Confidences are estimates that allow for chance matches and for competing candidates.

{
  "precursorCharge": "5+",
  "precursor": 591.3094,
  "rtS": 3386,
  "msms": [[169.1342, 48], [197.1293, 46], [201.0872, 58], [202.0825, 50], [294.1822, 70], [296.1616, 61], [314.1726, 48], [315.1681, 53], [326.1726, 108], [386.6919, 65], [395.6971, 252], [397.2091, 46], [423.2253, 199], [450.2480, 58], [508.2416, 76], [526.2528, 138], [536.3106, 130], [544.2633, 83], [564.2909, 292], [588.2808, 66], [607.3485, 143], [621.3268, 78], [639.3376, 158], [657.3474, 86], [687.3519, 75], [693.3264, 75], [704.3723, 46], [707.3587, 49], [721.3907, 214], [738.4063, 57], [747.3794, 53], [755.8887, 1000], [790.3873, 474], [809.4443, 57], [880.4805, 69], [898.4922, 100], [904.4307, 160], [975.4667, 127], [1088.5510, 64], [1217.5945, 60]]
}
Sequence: EAIETIVAAMSNLVPPVELANPENQFR (confidence 99%)
Modified residues: none
Molecular formula: C130H210N34O42S
Calculated monoisotopic mass: 2951.5063 Da
From protein: Guanine nucleotide-binding protein G(s) subunit alpha isoforms short (GNAS, P63092)
Protein's organism: Homo sapiens
Observed mass: 2951.511 Da
Order not fixed by the main ion series: E1-A2, E4-T5, V7-A9, M10-V14, P16-V17, P22-E23, Q25-R27
Peak labels: 169.1342 -> internal-VP-CO, 197.1293 -> internal-VP, 201.0872 -> b2, 202.0825 -> internal-SN, 294.1822 -> internal-VPP, 296.1616 -> b3-H2O, 314.1726 -> b3, 315.1681 -> internal-SNL, 326.1726 -> internal-PVE, 386.6919 -> y6-H2O++, 395.6971 -> y6++, 423.2253 -> internal-PPVE, 450.2480 -> y3, 526.2528 -> b5-H2O, 536.3106 -> internal-PPVEL, 544.2633 -> b5, 564.2909 -> y4, 607.3485 -> internal-PPVELA, 639.3376 -> b6-H2O, 657.3474 -> b6, 707.3587 -> y12++, 738.4063 -> b7-H2O, 747.3794 -> y13-NH3++, 755.8887 -> y13++, 790.3873 -> y6, 809.4443 -> b8-H2O, 880.4805 -> b9-H2O, 898.4922 -> b9, 904.4307 -> y7, 975.4667 -> y8, 1088.5510 -> y9, 1217.5945 -> y10

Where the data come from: The sample analysed here came from Homo sapiens. Proteolysis: trypsin. The technique used to fragment the peptides was HCD.